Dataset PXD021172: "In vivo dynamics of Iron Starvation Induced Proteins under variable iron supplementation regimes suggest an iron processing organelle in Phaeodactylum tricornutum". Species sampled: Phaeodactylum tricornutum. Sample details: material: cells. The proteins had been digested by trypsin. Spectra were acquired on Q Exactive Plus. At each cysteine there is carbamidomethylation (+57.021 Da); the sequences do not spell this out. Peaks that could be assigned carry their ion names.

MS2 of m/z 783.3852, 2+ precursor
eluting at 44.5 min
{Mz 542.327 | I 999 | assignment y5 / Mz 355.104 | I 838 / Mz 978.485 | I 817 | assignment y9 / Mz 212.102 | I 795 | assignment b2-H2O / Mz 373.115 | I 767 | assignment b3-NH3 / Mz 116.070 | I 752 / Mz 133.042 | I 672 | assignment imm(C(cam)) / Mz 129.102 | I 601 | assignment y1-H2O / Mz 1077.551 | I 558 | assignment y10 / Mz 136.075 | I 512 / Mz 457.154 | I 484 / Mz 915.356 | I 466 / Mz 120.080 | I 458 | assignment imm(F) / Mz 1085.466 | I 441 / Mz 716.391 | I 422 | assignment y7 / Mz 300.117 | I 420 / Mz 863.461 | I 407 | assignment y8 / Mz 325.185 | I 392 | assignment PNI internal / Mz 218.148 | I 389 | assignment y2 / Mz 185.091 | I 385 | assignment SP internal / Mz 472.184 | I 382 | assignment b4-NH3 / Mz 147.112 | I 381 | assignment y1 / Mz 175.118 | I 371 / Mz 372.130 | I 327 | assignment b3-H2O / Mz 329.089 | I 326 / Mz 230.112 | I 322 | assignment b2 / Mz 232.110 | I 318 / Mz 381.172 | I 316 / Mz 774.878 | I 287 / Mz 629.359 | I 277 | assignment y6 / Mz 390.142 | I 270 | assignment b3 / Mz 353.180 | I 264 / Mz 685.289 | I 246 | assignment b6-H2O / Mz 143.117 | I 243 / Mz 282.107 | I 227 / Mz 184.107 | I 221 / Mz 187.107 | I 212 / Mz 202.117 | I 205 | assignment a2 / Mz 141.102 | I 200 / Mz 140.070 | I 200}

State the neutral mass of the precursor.
The calculation (m/z − 1.00728) × 2 returns 1564.756 Da.

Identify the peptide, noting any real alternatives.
{"QTCVVDFSSPNIAK": "very strong"}

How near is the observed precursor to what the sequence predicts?
The expected m/z is 783.3850, making the error +0.2 ppm.

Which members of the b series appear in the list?
b2 and b3.

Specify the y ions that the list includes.
y1, y2, y5, y6, y7, y8, y9 and y10.

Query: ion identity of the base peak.
m/z 542.327 is due to y5, that is, the last 5 residues (PNIAK), charge 1+.